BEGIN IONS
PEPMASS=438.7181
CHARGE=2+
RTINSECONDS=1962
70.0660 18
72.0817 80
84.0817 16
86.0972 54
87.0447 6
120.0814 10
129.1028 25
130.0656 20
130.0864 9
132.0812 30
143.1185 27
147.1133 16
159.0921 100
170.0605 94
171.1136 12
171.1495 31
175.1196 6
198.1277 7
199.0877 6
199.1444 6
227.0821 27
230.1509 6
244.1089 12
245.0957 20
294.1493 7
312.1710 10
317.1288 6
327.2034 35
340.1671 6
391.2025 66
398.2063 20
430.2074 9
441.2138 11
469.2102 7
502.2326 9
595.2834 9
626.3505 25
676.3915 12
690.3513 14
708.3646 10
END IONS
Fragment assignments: imm(W) 159.0921, y(3) 391.2025, imm(L/I) 86.0972, y(3)-CH4SO 327.2034, y(1)-H2O 129.1028, y(6)-CH4SO 626.3505, imm(P) 70.0660, imm(K-NH3) 84.0817, y(1) 147.1133, y(6) 690.3513, b(2) 244.1089, y(4)-H2O 502.2326, y(1)-NH3 130.0864, precursor-NH3^2+ 430.2074, y(2) 294.1493, y(2)-CH4SO 230.1509
First choice: WGLEPM[+15.9949]K
Certainty: 0.99
Next best: none found
PTMs: oxidation on M6; Elemental formula: C40H61N9O11S; Calculated mass: 875.4211 Da; Error: +0.6 ppm; Intensity explained: 47%; Bond coverage: 5 of 6; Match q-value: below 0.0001; Protein match: biotin synthase (FUG_LOCUS431632, A0A4E9EF55); Protein positions: 415-421; Precursor neutral mass: 875.422 Da; Residues the ladder does not order: L3-E4

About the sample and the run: Organism: Fusarium graminearum. Protein cleavage by trypsin. Data acquired on Q Exactive.